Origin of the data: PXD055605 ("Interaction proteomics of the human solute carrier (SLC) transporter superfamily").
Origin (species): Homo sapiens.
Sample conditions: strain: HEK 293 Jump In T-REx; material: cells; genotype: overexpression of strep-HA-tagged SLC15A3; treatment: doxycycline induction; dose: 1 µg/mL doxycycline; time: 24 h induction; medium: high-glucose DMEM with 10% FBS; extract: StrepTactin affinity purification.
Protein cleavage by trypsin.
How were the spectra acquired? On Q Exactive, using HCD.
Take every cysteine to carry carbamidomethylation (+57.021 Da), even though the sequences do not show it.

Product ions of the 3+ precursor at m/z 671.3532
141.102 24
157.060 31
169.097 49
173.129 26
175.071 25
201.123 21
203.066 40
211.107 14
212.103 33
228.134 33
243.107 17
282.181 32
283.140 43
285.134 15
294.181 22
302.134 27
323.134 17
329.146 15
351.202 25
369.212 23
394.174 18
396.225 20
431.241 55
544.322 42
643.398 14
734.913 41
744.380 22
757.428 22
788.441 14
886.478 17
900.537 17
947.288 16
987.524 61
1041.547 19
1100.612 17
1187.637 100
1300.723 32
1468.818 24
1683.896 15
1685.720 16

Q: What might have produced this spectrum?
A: SDVQNPAISITENVLHFK - 99%

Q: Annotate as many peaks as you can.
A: int PA-CO 141.102, int PA 169.097, int IS-CO 173.129, a2 175.071, int IS 201.123, b2 203.066, int NP 212.103, int VQ 228.134, int QN 243.107, int PAI 282.181, int NPA 283.140, int HF 285.134, y2 294.181, b3 302.134, int PAIS 369.212, int NPAI 396.225, y3 431.241, y4 544.322, y5 643.398, y13²⁺ 734.913, y6 757.428, y7 886.478, y8 987.524, y9 1100.612, y10 1187.637, y11 1300.723, y13 1468.818

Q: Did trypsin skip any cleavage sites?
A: No site was missed.

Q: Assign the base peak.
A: What appears at m/z 1187.637 is y10, namely the last 10 residues (SITENVLHFK), charge 1+.

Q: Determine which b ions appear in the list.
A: b2 and b3.

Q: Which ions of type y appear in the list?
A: y2, y3, y4, y5, y6, y7, y8, y9, y10, y11 and y13.